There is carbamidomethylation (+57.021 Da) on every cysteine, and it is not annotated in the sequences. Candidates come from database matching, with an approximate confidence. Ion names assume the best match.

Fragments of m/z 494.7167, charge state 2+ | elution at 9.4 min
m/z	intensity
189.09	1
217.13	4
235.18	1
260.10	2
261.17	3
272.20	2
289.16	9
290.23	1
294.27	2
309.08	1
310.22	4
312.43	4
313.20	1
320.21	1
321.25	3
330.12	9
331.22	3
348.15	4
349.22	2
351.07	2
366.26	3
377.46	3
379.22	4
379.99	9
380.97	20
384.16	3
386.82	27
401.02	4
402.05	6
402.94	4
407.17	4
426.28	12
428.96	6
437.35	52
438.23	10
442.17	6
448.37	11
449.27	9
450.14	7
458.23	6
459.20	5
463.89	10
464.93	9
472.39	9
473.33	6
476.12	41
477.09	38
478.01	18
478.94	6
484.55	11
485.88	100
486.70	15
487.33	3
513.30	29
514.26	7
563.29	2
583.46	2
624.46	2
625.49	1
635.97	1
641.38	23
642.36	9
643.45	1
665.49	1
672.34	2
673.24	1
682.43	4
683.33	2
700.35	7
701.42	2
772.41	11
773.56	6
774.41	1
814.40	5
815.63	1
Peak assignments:
  289.16 y_2 +NR
  426.28 y_3 +H
  513.30 y_4 +S
  641.38 y_5 +Q
  321.25 y_5++
  772.41 y_6 +M
  386.82 y_6++
  437.35 y_7++ +T
  217.13 b_2 +DT
  348.15 b_3 +M
  476.12 b_4 +Q
  563.29 b_5 +S
  700.35 b_6 +H
  814.40 b_7 +N
  330.12 b_3-H2O
  458.23 b_4-H2O
  485.88 p-H2O++
  514.26 y_4 M+1
  642.36 y_5 M+1
  701.42 b_6 M+1
  773.56 y_6 M+1
Candidate: DTMQSHNR
Probability correct: 99%
Chemical formula: C37H61N15O15S; Theoretical neutral mass: 987.4192 Da; Precursor error: -0.4 ppm; Intensity explained: 56%; Cleavages seen: 7 of 7; Order not fixed by the main ion series: none

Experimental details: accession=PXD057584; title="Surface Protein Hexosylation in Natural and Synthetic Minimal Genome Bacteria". Species listed for the study: Mycoplasmoides genitalium G37 and Mycoplasma mycoides subsp. capri str. GM12. Conditions of this sample: strain: JCVI-Syn3A; material: membrane-enriched cell fraction; genotype: synthetic minimal genome; medium: SP4 medium with 3 mg/mL maltose; time: stationary phase; extract: trypsin/Lys-C digest, C18 cleanup. The protease used was trypsin. The instrument in this experiment was LTQ Orbitrap Velos Pro. Fragments were measured at unit resolution, so match them within 0.5 m/z.